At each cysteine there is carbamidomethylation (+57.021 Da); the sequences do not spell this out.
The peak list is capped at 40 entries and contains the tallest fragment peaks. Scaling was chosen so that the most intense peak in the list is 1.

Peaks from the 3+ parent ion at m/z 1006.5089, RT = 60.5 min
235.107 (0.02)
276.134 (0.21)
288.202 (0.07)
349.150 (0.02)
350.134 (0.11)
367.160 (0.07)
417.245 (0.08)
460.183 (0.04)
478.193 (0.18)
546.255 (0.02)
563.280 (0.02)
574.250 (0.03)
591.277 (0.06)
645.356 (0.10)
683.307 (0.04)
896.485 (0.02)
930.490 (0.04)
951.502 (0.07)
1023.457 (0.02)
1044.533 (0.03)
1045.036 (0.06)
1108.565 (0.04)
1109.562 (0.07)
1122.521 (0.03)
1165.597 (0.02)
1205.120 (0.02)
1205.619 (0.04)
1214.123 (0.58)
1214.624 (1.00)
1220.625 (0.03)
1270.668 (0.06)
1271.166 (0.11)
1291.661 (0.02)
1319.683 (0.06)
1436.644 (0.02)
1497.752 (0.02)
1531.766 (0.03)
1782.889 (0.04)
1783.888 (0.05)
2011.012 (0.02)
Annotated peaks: {"y2 +IR": 288.202, "y3 +E": 417.245, "y5 +LD": 645.356, "y8 +GLD": 930.490, "y11 +LFE": 1319.683, "y13 +PD": 1531.766, "y16^2+ +TIR": 951.502, "y20^2+": 1165.597, "y21^2+ +P": 1214.123, "y22^2+ +I": 1270.668, "b3 +SDF": 350.134, "b4 +Q": 478.193, "b5 +I": 591.277, "y21-H2O^2+": 1205.120, "y21-NH3^2+": 1205.619, "b4-H2O": 460.183, "b5-NH3": 574.250, "a5": 563.280, "internal-FQ": 276.134, "y21^2+ 13C": 1214.624, "y22^2+ 13C": 1271.166}
Suggested sequence: SDFQIPLEADTIRPDLFEGLDLDEIR - 0.90
Calculated monoisotopic mass: 3016.5029 Da | Bonds covered: 11 of 25 | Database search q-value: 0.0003 | Protein: Molybdenum-containing formylmethanofuran dehydrogenase 1 subunit C (fmdC, O27002) | Protein positions: 9-34 | Stretches of unproven order: S1-F3, L7-D10, T11-R13, P14-D15, L16-E18, G19-D21, L22-D23, I25-R26

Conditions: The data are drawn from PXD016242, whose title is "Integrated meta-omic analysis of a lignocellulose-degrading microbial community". Experimental condition: organism: SEM1b microbial consortium (Ruminiclostridium thermocellum, Coprothermobacter proteolyticus, Methanothermobacter thermautotrophicus and others); material: cells from culture; medium: spruce cellulose medium; time: 13 h. The proteins had been digested by trypsin. Spectra were acquired by HCD fragmentation; the instrument was Q Exactive.